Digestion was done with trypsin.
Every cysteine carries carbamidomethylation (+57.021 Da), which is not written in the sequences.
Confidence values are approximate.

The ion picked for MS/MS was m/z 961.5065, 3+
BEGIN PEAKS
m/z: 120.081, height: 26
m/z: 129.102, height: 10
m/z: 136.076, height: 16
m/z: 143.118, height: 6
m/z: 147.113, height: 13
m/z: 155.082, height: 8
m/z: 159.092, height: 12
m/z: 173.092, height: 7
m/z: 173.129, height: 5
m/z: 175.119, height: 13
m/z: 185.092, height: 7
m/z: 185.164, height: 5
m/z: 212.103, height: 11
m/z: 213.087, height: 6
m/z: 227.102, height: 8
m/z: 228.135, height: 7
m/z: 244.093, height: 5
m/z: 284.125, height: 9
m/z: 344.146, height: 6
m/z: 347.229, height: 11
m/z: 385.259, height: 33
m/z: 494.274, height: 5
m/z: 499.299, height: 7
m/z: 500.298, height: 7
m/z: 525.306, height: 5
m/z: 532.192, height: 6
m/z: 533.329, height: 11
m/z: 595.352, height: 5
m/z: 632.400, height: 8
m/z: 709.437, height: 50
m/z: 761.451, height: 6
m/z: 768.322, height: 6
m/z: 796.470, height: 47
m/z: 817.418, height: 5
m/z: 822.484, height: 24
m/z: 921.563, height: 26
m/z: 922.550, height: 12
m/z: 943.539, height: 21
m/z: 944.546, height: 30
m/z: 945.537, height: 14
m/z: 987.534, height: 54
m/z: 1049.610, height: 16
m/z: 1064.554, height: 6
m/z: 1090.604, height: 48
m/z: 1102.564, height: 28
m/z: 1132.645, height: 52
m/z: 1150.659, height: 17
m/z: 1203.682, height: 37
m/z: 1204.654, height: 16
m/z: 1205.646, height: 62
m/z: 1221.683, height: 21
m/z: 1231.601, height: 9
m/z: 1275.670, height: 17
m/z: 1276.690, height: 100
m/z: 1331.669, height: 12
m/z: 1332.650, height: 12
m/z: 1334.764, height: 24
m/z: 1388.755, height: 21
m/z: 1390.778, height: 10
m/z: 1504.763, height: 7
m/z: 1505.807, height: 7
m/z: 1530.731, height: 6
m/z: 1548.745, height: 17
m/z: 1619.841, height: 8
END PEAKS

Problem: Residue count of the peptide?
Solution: Residue count: 26.

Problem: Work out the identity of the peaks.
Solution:
| m/z | ion |
|---|---|
| 987.534 | y9 |
| 1132.645 | b10-H2O |
| 1203.682 | b11-H2O |
| 1102.564 | y10 |
| 921.563 | b8 |
| 822.484 | b7 |
| 1334.764 | b12 |
| 1221.683 | b11 |
| 1548.745 | y14 |
| 1150.659 | b10 |
| 1204.654 | b11-NH3 |
| 1049.610 | b9 |
| 175.119 | b3-H2O(2+) |
| 147.113 | y1 |
| 1332.650 | y12 |
| 533.329 | y5 |
| 347.229 | y3 |
| 129.102 | y1-H2O |
| 1231.601 | y11 |
| 632.400 | y6 |
| 1530.731 | y14-H2O |
| 761.451 | y7 |
| 494.274 | y9(2+) |
| 595.352 | b5 |
| 525.306 | b9(2+) |

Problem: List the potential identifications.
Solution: RPLIDQVVQTALSETQ[+0.9840]DPEEVSVTVK
Match probability: 98%
Lower-ranked matches: none close

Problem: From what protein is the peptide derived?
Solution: Clathrin heavy chain 1 (CLTC, Q00610), residues 968 to 993.

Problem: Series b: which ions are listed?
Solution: b5, b7, b8, b9, b10, b11 and b12.